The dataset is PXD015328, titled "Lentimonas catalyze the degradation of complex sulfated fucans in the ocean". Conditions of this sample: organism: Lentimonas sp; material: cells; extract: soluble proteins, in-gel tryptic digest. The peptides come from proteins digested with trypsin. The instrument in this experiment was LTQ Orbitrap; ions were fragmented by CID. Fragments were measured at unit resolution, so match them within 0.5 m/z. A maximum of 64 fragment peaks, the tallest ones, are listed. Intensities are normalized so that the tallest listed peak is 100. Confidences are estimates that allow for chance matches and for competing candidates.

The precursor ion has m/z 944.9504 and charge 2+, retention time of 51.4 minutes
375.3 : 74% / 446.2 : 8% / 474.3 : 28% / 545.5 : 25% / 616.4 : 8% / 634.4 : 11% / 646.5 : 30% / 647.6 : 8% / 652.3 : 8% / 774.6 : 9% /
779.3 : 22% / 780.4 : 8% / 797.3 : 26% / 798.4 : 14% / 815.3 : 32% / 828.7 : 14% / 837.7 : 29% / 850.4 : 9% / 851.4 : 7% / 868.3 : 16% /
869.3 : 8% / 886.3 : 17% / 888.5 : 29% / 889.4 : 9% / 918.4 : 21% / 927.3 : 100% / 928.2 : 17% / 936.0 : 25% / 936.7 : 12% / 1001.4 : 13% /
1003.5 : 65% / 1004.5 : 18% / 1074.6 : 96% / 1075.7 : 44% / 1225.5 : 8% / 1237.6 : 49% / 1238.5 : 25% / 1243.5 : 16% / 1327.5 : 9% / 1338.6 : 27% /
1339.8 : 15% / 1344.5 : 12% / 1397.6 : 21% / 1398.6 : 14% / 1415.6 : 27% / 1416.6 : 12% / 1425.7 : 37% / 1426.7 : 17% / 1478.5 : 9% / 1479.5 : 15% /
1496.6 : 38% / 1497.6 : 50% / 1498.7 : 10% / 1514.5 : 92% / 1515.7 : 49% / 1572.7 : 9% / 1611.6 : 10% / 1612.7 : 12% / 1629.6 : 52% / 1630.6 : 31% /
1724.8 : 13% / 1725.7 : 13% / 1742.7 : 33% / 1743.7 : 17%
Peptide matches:
* SQTFSTYADNQTAVDIK | 99%
Modifications: none
Bonds covered: 14 of 16
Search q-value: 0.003
Precursor neutral mass: 1887.886 Da
Residues whose order the peaks leave open: S1-Q2, N10-Q11
Explained peaks: 375.3: y3 | 446.2: b4-H2O | 474.3: y4 | 545.5: y5 | 634.4: b6-H2O | 646.5: y6 | 647.6: y6+i | 652.3: b6 | 797.3: b7-H2O | 815.3: b7 | 837.7: y15²⁺ | 868.3: b8-H2O | 886.3: b8 | 888.5: y8 | 889.4: y8+i | 936.0: prec-H2O²⁺ | 1001.4: b9 | 1003.5: y9 | 1004.5: y9+i | 1074.6: y10 | 1075.7: y10+i | 1225.5: b11-H2O | 1237.6: y11 | 1238.5: y11+i | 1243.5: b11 | 1327.5: b12-NH3 | 1338.6: y12 | 1339.8: y12+i | 1344.5: b12 | 1397.6: b13-H2O | 1415.6: b13 | 1416.6: b13+i | 1425.7: y13 | 1426.7: y13+i | 1496.6: b14-H2O | 1497.6: b14-NH3 | 1498.7: b14-NH3+i | 1514.5: b14 | 1515.7: b14+i | 1572.7: y14 | 1612.7: b15-NH3 | 1629.6: b15 | 1630.6: b15+i | 1724.8: b16-H2O | 1725.7: b16-H2O+i | 1742.7: b16 | 1743.7: b16+i